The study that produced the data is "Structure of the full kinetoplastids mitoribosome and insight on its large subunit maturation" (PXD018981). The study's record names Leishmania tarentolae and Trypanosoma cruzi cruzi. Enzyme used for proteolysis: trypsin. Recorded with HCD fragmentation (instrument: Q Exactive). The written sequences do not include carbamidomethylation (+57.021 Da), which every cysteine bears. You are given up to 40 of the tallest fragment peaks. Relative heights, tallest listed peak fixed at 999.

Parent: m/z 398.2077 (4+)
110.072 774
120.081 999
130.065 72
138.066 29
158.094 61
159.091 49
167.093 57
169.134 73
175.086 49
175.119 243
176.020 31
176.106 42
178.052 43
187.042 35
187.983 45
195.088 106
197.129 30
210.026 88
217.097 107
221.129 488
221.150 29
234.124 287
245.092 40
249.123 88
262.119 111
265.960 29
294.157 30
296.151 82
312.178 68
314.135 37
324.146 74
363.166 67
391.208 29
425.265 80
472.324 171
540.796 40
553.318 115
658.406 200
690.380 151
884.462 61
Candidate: TFNFPVGHHQLHR - high, 99%
Modified residues: none; Molecular formula: C73H104N24O17; Bonds covered: 9 of 12; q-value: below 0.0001; From protein: LIM zinc-binding domain-containing protein (LtaPh_1911800, A0A640KE94); Position in protein: 36-48; Taxon: Leishmania tarentolae; Precursor neutral mass: 1588.802 Da
Assigned peaks:
  175.119 y1
  312.178 y2
  425.265 y3
  553.318 y4
  690.380 y5
  884.462 y7
  540.796 y9^2+
  249.123 b2
  363.166 b3
  158.094 y1-NH3
  221.129 a2
  167.093 int(GH-CO)
  169.134 int(PV-CO)
  195.088 int(GH)
  197.129 int(PV)
  234.124 int(FN-CO)
  262.119 int(FN)
  294.157 int(VGH)
  391.208 int(PVGH)
  110.072 Imm-H
  120.081 Imm-F